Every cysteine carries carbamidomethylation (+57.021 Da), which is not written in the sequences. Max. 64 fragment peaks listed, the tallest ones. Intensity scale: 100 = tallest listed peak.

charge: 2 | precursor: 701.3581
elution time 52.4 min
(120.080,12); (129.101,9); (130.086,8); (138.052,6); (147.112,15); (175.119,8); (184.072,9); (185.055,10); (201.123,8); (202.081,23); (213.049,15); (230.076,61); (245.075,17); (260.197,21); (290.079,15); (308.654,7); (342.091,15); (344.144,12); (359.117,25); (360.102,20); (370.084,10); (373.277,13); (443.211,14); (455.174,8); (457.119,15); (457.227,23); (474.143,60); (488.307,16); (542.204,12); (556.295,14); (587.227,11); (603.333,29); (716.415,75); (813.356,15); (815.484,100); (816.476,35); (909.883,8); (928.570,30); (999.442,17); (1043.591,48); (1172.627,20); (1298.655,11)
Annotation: 129.101 = y1-H2O; 130.086 = y1-NH3; 147.112 = y1; 202.081 = a2; 213.049 = b2-NH3; 230.076 = b2; 245.075 = int DE; 260.197 = y2; 342.091 = b3-NH3; 344.144 = int LDD; 359.117 = b3; 360.102 = int DED; 373.277 = y3; 443.211 = int VLDD; 457.119 = b4-NH3; 457.227 = int EDIV; 474.143 = b4; 488.307 = y4; 587.227 = b5; 603.333 = y5; 716.415 = y6; 815.484 = y7; 928.570 = y8; 1043.591 = y9; 1172.627 = y10
Best candidate: NDEDIVLDDIIK
Confidence: 0.99
Alternatives: none
Modifications: none | Chemical formula: C60H100N14O24 | Calculated mass: 1400.7035 Da | Observed mass: 1400.702 Da | Order taken from the database: N1-D2

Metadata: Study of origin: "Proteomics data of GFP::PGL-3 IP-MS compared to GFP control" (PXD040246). Species of origin: Caenorhabditis elegans. The sample: material: embryos; treatment: heat stress (26 °C); extract: GFP-Trap immunoprecipitation. Peptides were generated by digestion with trypsin. MS2 spectra: HCD, acquired on Orbitrap Exploris 480.